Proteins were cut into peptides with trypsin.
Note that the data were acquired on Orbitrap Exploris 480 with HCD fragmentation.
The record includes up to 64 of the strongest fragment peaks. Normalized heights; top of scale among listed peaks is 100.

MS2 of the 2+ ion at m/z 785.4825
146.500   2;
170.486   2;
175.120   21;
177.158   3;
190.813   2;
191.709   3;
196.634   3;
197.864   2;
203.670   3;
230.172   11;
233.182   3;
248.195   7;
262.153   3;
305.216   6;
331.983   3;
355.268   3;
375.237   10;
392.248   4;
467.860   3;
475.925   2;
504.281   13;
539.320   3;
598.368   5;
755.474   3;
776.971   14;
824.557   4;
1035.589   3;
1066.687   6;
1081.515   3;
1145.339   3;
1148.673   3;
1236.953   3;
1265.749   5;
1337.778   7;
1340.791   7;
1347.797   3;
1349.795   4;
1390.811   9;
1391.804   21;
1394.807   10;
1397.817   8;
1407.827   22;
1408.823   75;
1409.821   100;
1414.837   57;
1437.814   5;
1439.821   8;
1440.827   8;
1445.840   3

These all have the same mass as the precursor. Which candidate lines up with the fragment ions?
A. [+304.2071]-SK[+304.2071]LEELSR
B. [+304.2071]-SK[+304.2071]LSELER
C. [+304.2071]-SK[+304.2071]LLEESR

The answer is [+304.2071]-SK[+304.2071]LEELSR, option A.

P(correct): 0.98
Annotation: [(175.12, "y1"), (262.15, "y2"), (305.22, "tag ion"), (375.24, "y3"), (392.25, "b1"), (504.28, "y4"), (598.37, "b5++"), (776.97, "precursor-NH3++"), (824.56, "b2"), (1066.69, "b4")]